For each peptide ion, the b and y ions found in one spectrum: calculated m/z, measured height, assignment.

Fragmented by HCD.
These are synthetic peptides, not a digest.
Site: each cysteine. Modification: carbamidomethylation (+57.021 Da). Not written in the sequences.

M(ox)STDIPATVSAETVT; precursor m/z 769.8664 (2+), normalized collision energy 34
{120.066, 11.83} [y1]
{219.134, 12.18} [y2]
{235.075, 47.19} [b2]
{336.122, 7.90} [b3]
{451.149, 100.00} [b4]
{564.233, 62.21} [b5]
{732.323, 10.41} [b7]
{833.371, 20.48} [b8]
{932.439, 8.75} [b9]

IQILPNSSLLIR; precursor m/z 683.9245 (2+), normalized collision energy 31
{175.119, 4.88} [y1]
{242.150, 73.49} [b2]
{288.203, 1.27} [y2]
{355.234, 38.82} [b3]
{401.287, 1.53} [y3]
{450.269, 8.53} [y8 2+]
{468.318, 3.07} [b4]
{506.811, 2.04} [y9 2+]
{514.371, 0.99} [y4]
{601.403, 1.45} [y5]
{688.435, 2.21} [y6]
{802.478, 3.11} [y7]
{899.531, 100.00} [y8]
{1012.615, 27.86} [y9]
{1125.699, 40.43} [y10]
{1253.758, 0.44} [y11]

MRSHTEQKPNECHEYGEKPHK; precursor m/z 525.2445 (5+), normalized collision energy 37
{147.113, 31.32} [y1]
{191.116, 3.08} [y3 2+]
{256.624, 25.44} [b4 2+]
{284.172, 30.15} [y2]
{288.149, 9.50} [b2]
{307.147, 23.51} [b5 2+]
{348.195, 6.42} [y6 2+]
{371.669, 22.53} [b6 2+]
{375.181, 9.00} [b3]
{381.224, 100.00} [y3]
{429.727, 15.67} [y7 2+]
{435.698, 25.34} [b7 2+]
{499.745, 16.64} [b8 2+]
{500.222, 10.54} [b12 3+]
{509.319, 17.75} [y4]
{512.240, 61.72} [b4]
{542.244, 8.76} [y13 3+]
{545.909, 21.45} [b13 3+]
{562.778, 10.60} [y9 2+]
{588.923, 10.42} [b14 3+]
{613.287, 8.25} [b5]
{638.362, 4.98} [y5]
{642.793, 7.34} [y10 2+]
{643.277, 10.28} [b15 3+]
{662.284, 6.36} [b16 3+]
{669.815, 6.37} [b11 2+]
{695.383, 40.55} [y6]
{704.325, 5.73} [y17 3+]
{707.314, 6.84} [y11 2+]
{742.330, 25.81} [b6]
{749.830, 24.61} [b12 2+]
{764.336, 6.16} [y12 2+]
{812.862, 18.70} [y13 2+]
{818.359, 10.22} [b13 2+]
{858.447, 27.47} [y7]
{870.389, 22.62} [b7]
{987.489, 6.25} [y8]
{998.484, 6.51} [b8]

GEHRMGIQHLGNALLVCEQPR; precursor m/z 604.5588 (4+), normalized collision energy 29
{175.119, 3.87} [y1]
{187.071, 1.01} [b2]
{272.172, 12.98} [y2]
{345.155, 14.78} [y5 2+]
{394.690, 10.99} [y6 2+]
{400.230, 10.58} [y3]
{444.219, 9.25} [b12 3+]
{451.232, 1.85} [y7 2+]
{455.222, 1.04} [b8 2+]
{467.898, 22.30} [b13 3+]
{480.231, 1.18} [b4]
{505.593, 1.63} [b14 3+]
{523.751, 4.31} [b9 2+]
{529.273, 24.95} [y4]
{543.288, 1.53} [b15 3+]
{543.292, 1.53} [y9 2+]
{580.293, 6.86} [b10 2+]
{583.314, 1.96} [y15 3+]
{600.314, 1.63} [y10 2+]
{608.804, 5.33} [b11 2+]
{665.825, 24.87} [b12 2+]
{689.304, 87.94} [y5]
{701.344, 100.00} [b13 2+]
{715.354, 1.72} [b19 3+]
{757.886, 91.41} [b14 2+]
{781.377, 2.51} [b7]
{788.372, 46.36} [y6]
{814.428, 58.74} [b15 2+]
{863.962, 8.62} [b16 2+]
{901.456, 19.13} [y7]
{909.436, 2.84} [b8]
{1008.499, 0.75} [b18 2+]
{1046.495, 1.84} [b9]
{1159.579, 0.90} [b10]

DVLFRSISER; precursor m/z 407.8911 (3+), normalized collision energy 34
{175.119, 30.40} [y1]
{196.100, 0.14} [y3 2+]
{215.103, 7.51} [b2]
{304.162, 3.16} [y2]
{328.187, 0.25} [b3]
{374.209, 3.44} [y6 2+]
{391.194, 6.18} [y3]
{447.743, 31.86} [y7 2+]
{504.278, 100.00} [y4]
{504.285, 100.00} [y8 2+]
{553.819, 1.51} [y9 2+]
{591.310, 6.70} [y5]
{718.388, 0.33} [b6]

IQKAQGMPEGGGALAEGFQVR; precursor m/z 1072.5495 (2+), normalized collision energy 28
{175.119, 5.71} [y1]
{242.150, 19.24} [b2]
{370.245, 8.75} [b3]
{402.246, 3.41} [y3]
{441.282, 15.94} [b4]
{569.341, 20.39} [b5]
{606.336, 15.41} [y5]
{694.352, 3.49} [y14 2+]
{735.378, 10.03} [y6]
{757.403, 52.05} [b7]
{806.416, 16.39} [y7]
{919.500, 3.96} [y8]
{951.978, 53.66} [y19 2+]
{983.498, 12.43} [b9]
{1040.519, 4.95} [b10]
{1161.601, 22.60} [y12]
{1387.696, 100.00} [y14]
{1518.737, 8.64} [y15]
{1575.758, 17.50} [y16]
{1703.817, 3.88} [y17]

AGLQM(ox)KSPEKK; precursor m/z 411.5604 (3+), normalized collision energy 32
{129.066, 27.95} [b2]
{147.113, 78.71} [y1]
{242.150, 34.79} [b3]
{251.155, 21.51} [y4 2+]
{275.208, 94.78} [y2]
{294.671, 6.02} [y5 2+]
{323.173, 6.62} [b6 2+]
{358.719, 6.40} [y6 2+]
{404.250, 10.24} [y3]
{432.236, 16.70} [y7 2+]
{479.737, 2.98} [b9 2+]
{496.266, 21.73} [y8 2+]
{501.303, 100.00} [y4]
{552.808, 16.28} [y9 2+]
{581.318, 54.30} [y10 2+]
{588.335, 49.19} [y5]
{645.339, 3.54} [b6]
{716.430, 26.64} [y6]
{732.371, 4.99} [b7]
{863.466, 18.52} [y7]
{991.524, 4.58} [y8]

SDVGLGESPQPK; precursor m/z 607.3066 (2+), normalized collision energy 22
{147.113, 3.38} [y1]
{203.066, 9.28} [b2]
{244.166, 13.37} [y2]
{302.135, 14.82} [b3]
{359.156, 19.46} [b4]
{428.232, 2.96} [y8 2+]
{456.743, 1.82} [y9 2+]
{469.277, 10.17} [y4]
{472.240, 33.42} [b5]
{506.277, 32.86} [y10 2+]
{529.262, 4.94} [b6]
{556.309, 18.84} [y5]
{658.304, 6.23} [b7]
{685.352, 12.83} [y6]
{742.373, 100.00} [y7]
{745.336, 5.18} [b8]
{855.457, 17.25} [y8]
{912.479, 61.47} [y9]
{970.448, 7.84} [b10]
{1011.547, 4.93} [y10]
{1067.500, 0.83} [b11]

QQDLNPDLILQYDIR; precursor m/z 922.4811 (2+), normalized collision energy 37
{175.119, 17.44} [y1]
{257.124, 8.42} [b2]
{288.203, 100.00} [y2]
{372.151, 8.05} [b3]
{403.230, 5.99} [y3]
{485.235, 2.98} [b4]
{566.293, 6.54} [y4]
{599.278, 1.73} [b5]
{694.352, 13.73} [y5]
{807.436, 25.39} [y6]
{920.520, 15.41} [y7]
{1033.604, 37.99} [y8]
{1148.631, 8.65} [y9]
{1245.684, 81.35} [y10]
{1359.727, 16.78} [y11]
{1472.811, 5.92} [y12]
{1587.838, 7.49} [y13]

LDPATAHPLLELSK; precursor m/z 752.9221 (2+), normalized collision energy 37
{147.113, 33.45} [y1]
{229.118, 18.52} [b2]
{234.145, 51.17} [y2]
{347.229, 16.44} [y3]
{397.208, 6.07} [b4]
{468.779, 6.63} [y8 2+]
{476.271, 13.31} [y4]
{589.356, 11.75} [y5]
{590.340, 12.96} [y11 2+]
{638.867, 18.09} [y12 2+]
{702.440, 12.10} [y6]
{706.352, 8.35} [b7]
{799.492, 100.00} [y7]
{936.551, 21.68} [y8]
{1007.588, 14.21} [y9]
{1108.636, 19.32} [y10]
{1158.615, 8.93} [b11]
{1179.673, 6.74} [y11]
{1276.726, 9.24} [y12]

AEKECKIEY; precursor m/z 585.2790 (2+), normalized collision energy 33
{182.081, 64.21} [y1]
{201.087, 46.85} [b2]
{311.124, 11.81} [y2]
{329.182, 8.58} [b3]
{373.679, 9.65} [b6 2+]
{424.208, 4.00} [y3]
{430.221, 20.19} [b7 2+]
{458.225, 29.49} [b4]
{485.239, 100.00} [y7 2+]
{494.742, 49.00} [b8 2+]
{549.760, 13.61} [y8 2+]
{552.303, 16.25} [y4]
{618.255, 26.32} [b5]
{712.333, 28.81} [y5]
{746.350, 42.68} [b6]
{859.434, 40.60} [b7]
{969.471, 51.61} [y7]
{988.477, 13.01} [b8]

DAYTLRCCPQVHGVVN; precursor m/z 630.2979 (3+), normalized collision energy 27
{133.061, 100.00} [y1]
{187.071, 25.32} [b2]
{232.129, 13.92} [y2]
{350.135, 7.85} [b3]
{425.233, 2.58} [y8 2+]
{451.182, 5.79} [b4]
{525.278, 7.39} [y5]
{624.346, 42.53} [y6]
{663.314, 6.98} [y11 2+]
{719.856, 11.82} [y12 2+]
{720.367, 12.54} [b6]
{751.337, 11.52} [b12 2+]
{770.380, 47.75} [y13 2+]
{779.848, 27.98} [b13 2+]
{829.382, 49.17} [b14 2+]
{849.458, 11.18} [y8]
{851.911, 46.90} [y14 2+]
{878.917, 51.07} [b15 2+]
{887.430, 3.49} [y15 2+]
{1040.429, 3.02} [b8]